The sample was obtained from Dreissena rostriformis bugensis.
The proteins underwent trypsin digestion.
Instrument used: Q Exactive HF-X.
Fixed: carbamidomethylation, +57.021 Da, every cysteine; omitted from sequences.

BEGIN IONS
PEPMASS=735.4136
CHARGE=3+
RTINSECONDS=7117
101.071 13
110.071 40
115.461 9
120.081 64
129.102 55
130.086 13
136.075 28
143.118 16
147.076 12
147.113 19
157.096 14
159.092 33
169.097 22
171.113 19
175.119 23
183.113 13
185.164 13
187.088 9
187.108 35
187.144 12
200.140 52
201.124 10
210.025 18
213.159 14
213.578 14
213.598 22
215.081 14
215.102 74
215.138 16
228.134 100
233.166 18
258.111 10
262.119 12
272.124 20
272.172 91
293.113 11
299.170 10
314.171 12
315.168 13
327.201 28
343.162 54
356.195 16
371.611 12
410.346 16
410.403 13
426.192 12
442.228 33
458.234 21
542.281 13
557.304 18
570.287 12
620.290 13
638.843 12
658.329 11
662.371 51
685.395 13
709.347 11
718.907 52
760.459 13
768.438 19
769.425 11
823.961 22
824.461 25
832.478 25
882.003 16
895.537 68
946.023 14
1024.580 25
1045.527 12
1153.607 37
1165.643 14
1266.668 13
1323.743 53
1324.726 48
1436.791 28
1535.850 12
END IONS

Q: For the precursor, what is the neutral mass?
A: Taking the proton mass 1.00728 off the m/z and then multiplying by 3 gives 2203.219 Da.

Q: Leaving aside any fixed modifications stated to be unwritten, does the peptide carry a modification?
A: Modifications to report: none.

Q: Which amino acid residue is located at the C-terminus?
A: Arginine, symbol R.

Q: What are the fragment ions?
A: 101.071 imm. Q, 129.102 internal VG-CO, 143.118 internal AV-CO, 157.096 internal VG, 171.113 internal AV, 175.119 y1, 185.164 internal VL-CO, 187.108 a2, 200.140 internal VQ-CO, 213.159 internal VL, 215.102 b2, 228.134 internal VQ, 272.124 internal DVG, 272.172 y2, 299.170 internal AVQ, 314.171 b3, 327.201 internal VQV, 343.162 internal DVGA, 356.195 internal GAVQ, 442.228 b5, 458.234 y4, 557.304 y5, 662.371 y12²⁺, 685.395 y6, 718.907 y13²⁺, 768.438 b8, 823.961 y15-NH3²⁺, 824.461 b16²⁺, 832.478 y15²⁺, 882.003 y16²⁺, 895.537 y8, 946.023 y18²⁺, 1024.580 y9, 1153.607 y10, 1323.743 y12, 1436.791 y13, 1535.850 y14

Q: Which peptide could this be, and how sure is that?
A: VDVGAVQVLGLEEPIKVGEPR
Match probability: 0.99

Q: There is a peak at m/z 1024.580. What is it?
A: The peak at m/z 1024.580 is the ion y9, which here means the last 9 residues (EPIKVGEPR), charge 1+.

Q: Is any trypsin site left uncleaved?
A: Missed after K16; count 1.